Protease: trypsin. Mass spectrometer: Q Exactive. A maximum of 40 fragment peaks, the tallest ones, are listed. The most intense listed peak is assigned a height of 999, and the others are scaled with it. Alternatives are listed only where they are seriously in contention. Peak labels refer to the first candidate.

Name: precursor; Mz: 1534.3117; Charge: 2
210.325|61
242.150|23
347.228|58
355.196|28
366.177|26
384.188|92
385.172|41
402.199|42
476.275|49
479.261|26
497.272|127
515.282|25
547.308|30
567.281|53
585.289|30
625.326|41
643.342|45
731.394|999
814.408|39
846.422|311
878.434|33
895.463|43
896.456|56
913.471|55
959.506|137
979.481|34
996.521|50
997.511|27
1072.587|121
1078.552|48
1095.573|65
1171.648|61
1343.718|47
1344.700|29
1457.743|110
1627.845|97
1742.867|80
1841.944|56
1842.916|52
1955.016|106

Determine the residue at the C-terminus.
K (lysine).

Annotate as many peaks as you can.
347.228 y3, 476.275 y4, 547.308 y5, 731.394 y7, 846.422 y8, 959.506 y9, 1072.587 y10, 1171.648 y11, 1343.718 y13, 1457.743 y14, 1627.845 y16, 1742.867 y17, 1841.944 y18, 1955.016 y19, 402.199 b5, 515.282 b6, 643.342 b7, 814.408 b9, 913.471 b10, 384.188 b5-H2O, 497.272 b6-H2O, 625.326 b7-H2O, 895.463 b10-H2O, 896.456 b10-NH3, 996.521 b11-H2O, 997.511 b11-NH3, 1095.573 b12-H2O, 242.150 internal-IQ, 385.172 internal-PSAE, 585.289 internal-PSAETV

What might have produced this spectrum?
AATGTIQNGVTVIVDGINGDVIIDPSAETVK, probability 99%

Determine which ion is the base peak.
The annotation at m/z 731.394 is y7, which stands for the last 7 residues (PSAETVK), charge 1+.

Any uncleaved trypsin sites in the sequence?
It has none.

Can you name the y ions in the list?
y3, y4, y5, y7, y8, y9, y10, y11, y13, y14, y16, y17, y18 and y19.

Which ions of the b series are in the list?
b5, b6, b7, b9 and b10.